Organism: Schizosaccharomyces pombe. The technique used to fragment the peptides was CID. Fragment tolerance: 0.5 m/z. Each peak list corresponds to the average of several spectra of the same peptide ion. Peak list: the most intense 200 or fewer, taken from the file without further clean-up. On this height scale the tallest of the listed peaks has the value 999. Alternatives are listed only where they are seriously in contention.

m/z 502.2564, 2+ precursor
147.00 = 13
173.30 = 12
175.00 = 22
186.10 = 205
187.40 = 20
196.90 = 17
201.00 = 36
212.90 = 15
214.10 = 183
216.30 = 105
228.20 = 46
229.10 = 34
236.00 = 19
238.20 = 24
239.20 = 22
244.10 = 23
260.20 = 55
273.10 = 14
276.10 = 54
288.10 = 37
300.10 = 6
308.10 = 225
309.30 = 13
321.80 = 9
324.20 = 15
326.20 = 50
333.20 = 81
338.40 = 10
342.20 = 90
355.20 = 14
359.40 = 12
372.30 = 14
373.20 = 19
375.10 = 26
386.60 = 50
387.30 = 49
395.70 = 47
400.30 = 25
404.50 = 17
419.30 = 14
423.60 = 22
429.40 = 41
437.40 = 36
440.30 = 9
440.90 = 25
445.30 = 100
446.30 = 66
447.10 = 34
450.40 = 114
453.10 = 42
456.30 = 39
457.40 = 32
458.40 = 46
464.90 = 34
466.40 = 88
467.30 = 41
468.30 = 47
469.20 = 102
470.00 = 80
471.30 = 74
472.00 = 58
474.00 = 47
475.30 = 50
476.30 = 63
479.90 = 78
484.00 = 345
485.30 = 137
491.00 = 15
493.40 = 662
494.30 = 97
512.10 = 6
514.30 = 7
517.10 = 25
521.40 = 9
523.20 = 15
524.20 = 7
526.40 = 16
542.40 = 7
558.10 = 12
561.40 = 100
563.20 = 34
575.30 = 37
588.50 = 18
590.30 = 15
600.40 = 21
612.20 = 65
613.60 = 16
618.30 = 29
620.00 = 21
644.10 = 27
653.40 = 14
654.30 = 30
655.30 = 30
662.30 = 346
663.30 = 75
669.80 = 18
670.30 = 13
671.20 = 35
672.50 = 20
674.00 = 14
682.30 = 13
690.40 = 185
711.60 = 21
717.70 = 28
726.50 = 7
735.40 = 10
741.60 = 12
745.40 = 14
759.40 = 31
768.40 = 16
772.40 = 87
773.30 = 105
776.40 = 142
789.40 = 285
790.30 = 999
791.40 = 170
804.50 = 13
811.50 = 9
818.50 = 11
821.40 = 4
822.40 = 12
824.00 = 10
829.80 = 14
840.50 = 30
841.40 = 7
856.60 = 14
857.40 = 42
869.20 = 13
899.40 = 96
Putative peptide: NVQSELGEK (prob. 99%)
Bond coverage: 7 of 8 | Organism: Schizosaccharomyces pombe
Assigned peaks:
| m/z | ion |
|---|---|
| 790.30 | y7 |
| 493.40 | parent-18^2 |
| 662.30 | y6 |
| 186.10 | a2 |
| 214.10 | b2 |
| 791.40 | y7 isotope |
| 773.30 | y7-17 |
| 445.30 | y8^2 |
| 342.20 | b3 |
| 772.40 | y7-18 |
| 333.20 | y3 |
| 663.30 | y6 isotope |
| 276.10 | y2 |
| 857.40 | b8 |
| 575.30 | y5 |
| 654.30 | b6-17 |